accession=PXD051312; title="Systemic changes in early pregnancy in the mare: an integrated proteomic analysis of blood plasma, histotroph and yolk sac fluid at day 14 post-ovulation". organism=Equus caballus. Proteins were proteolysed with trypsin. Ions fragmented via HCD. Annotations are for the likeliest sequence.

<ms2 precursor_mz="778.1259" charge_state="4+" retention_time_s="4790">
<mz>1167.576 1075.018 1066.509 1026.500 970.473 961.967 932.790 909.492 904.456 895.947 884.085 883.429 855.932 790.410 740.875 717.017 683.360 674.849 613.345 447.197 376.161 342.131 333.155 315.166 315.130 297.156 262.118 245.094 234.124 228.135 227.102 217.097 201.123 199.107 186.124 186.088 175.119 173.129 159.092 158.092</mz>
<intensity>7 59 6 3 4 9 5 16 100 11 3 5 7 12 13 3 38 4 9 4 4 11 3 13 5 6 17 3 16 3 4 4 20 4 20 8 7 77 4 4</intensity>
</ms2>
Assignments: 175.119 -> y1, 613.345 -> y5, 909.492 -> y8, 683.360 -> y11++, 740.875 -> y12++, 790.410 -> y13++, 855.932 -> y14++, 904.456 -> y15++, 961.967 -> y16++, 1026.500 -> y17++, 1075.018 -> y18++, 717.017 -> y18+++, 1167.576 -> y20++, 883.429 -> y23+++, 970.473 -> y25+++, 201.123 -> b2, 315.166 -> b3, 158.092 -> y1-NH3, 674.849 -> y11-NH3++, 895.947 -> y15-NH3++, 1066.509 -> y18-NH3++, 297.156 -> b3-H2O, 173.129 -> a2, 186.088 -> int NA, 186.124 -> int GK, 199.107 -> int PE-CO, 227.102 -> int PE, 228.135 -> int LN, 234.124 -> int NF-CO, 262.118 -> int NF, 315.130 -> int NAE, 333.155 -> int FNA, 342.131 -> int PED, 376.161 -> int NFN, 447.197 -> int NFNA, 159.092 -> W immonium
Possible peptides: {"SLNFNAEGKPEDPMVDNWRPAQPLNNR": 0.99}
Theoretical neutral mass: 3108.4836 Da | Precursor mass error: -2.9 ppm | Explained intensity: 97% | Bonds covered: 15 of 26 | Source protein: Carbonic anhydrase (CA2, F6YS25) | Position in protein: 316-342 | Species: Equus caballus | Order not fixed by the main ion series: S1-L2, N5-E7, G8-K9, N17-R19, P20-Q22, P23-N26